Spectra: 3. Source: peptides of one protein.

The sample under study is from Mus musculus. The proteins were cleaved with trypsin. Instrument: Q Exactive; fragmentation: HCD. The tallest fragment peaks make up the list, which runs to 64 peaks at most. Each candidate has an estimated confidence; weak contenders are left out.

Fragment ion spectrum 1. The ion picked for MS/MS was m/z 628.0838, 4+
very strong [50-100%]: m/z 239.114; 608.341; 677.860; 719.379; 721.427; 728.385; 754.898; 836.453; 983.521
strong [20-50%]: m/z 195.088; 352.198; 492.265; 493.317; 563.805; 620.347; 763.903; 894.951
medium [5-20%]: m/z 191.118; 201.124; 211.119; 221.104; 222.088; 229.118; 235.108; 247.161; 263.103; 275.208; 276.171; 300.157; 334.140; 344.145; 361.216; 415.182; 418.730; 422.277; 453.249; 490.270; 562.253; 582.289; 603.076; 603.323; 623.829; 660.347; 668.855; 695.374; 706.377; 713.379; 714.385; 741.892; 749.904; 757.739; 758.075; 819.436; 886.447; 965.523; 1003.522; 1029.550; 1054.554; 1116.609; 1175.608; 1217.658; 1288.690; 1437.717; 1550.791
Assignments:
* 275.208 = y2
* 422.277 = y3
* 493.317 = y4
* 247.161 = y4++
* 608.341 = y5
* 721.427 = y6
* 361.216 = y6++
* 836.453 = y7
* 418.730 = y7++
* 983.521 = y8
* 492.265 = y8++
* 1054.554 = y9
* 757.739 = y19+++
* 239.114 = b2
* 352.198 = b3
* 453.249 = b4
* 582.289 = b5
* 695.374 = b6
* 490.270 = b8++
* 563.805 = b9++
* 620.347 = b10++
* 677.860 = b11++
* 728.385 = b12++
* 763.903 = b13++
* 894.951 = b15++
* 221.104 = b2-H2O
* 668.855 = b11-H2O++
* 719.379 = b12-H2O++
* 754.898 = b13-H2O++
* 211.119 = a2
* 623.829 = p-NH3++++
* 201.124 = int LD-CO
* 229.118 = int LD
* 235.108 = int FD-CO
* 263.103 = int FD
* 276.171 = int FK
* 300.157 = int LDA
* 334.140 = int AFD
* 344.145 = int DLD
* 415.182 = int DLDA
* 758.075 = y19+++ isotope
Best hit: THLTELQRFLDTAFDLDAFKK
How sure: confident

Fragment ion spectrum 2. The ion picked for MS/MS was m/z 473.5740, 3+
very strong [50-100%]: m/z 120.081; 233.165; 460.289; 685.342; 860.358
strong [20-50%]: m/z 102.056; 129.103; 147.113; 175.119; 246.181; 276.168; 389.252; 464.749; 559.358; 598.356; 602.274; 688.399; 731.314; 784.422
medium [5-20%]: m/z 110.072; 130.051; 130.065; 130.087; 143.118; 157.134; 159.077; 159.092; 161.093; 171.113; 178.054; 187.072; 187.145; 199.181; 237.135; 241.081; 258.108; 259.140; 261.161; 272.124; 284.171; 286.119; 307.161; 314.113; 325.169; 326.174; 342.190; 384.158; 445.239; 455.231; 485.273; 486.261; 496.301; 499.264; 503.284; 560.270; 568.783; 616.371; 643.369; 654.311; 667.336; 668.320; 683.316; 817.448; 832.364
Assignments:
* 175.119 = y1
* 276.168 = y2
* 389.252 = y3
* 460.289 = y4
* 559.358 = y5
* 688.399 = y6
* 817.448 = y7
* 342.190 = b3
* 602.274 = b5
* 731.314 = b6
* 860.358 = b7
* 259.140 = y2-NH3
* 832.364 = a7
* 102.056 = Imm-E
Best hit: ARNMEEEVAITR
How sure: confident

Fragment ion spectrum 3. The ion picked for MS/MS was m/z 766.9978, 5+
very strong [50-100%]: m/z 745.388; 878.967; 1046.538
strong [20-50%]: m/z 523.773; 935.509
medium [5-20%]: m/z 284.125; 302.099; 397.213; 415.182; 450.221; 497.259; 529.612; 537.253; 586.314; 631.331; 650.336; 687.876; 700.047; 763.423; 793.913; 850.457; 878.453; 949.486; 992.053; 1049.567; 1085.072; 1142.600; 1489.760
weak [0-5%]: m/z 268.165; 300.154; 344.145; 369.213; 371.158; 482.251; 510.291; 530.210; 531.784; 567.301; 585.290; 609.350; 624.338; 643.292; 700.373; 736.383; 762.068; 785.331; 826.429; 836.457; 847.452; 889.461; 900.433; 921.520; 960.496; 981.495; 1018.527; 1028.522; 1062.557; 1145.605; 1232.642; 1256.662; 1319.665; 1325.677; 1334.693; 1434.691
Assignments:
* 450.221 = y4
* 537.253 = y5
* 650.336 = y6
* 763.423 = y7
* 878.453 = y8
* 949.486 = y9
* 1046.538 = y10
* 523.773 = y10++
* 1145.605 = y11
* 1232.642 = y12
* 1319.665 = y13
* 1434.691 = y14
* 981.495 = y19++
* 826.429 = b7
* 482.251 = b8++
* 1062.557 = b9
* 531.784 = b9++
* 567.301 = b10++
* 631.331 = b11++
* 687.876 = b12++
* 1489.760 = b13
* 745.388 = b13++
* 497.259 = b13+++
* 793.913 = b14++
* 529.612 = b14+++
* 850.457 = b15++
* 878.967 = b16++
* 586.314 = b16+++
* 935.509 = b17++
* 992.053 = b18++
* 1049.567 = b19++
* 700.047 = b19+++
* 1085.072 = b20++
* 1142.600 = b21++
* 762.068 = b21+++
* 1256.662 = b23++
* 1028.522 = y10-H2O
* 736.383 = b13-H2O++
* 1334.693 = b25-H2O++
* 268.165 = int PLG
* 284.125 = int PAD
* 300.154 = int LDA
* 302.099 = int DAD
* 344.145 = int DLD
* 415.182 = int LDAD
* 510.291 = int PADII
Best hit: AYQIRGHHVAQLDPLGILDADLDSSVPADIISSTDK
How sure: confident

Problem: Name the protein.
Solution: 2-oxoglutarate dehydrogenase complex component E1 (Ogdh, Q60597).

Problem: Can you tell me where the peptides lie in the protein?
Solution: AYQIRGHHVAQLDPLGILDADLDSSVPADIISSTDK (136-171), ARNMEEEVAITR (918-929), THLTELQRFLDTAFDLDAFKK (1001-1021).

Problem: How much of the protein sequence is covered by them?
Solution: Coverage by residue: 69 of 1023 (7%).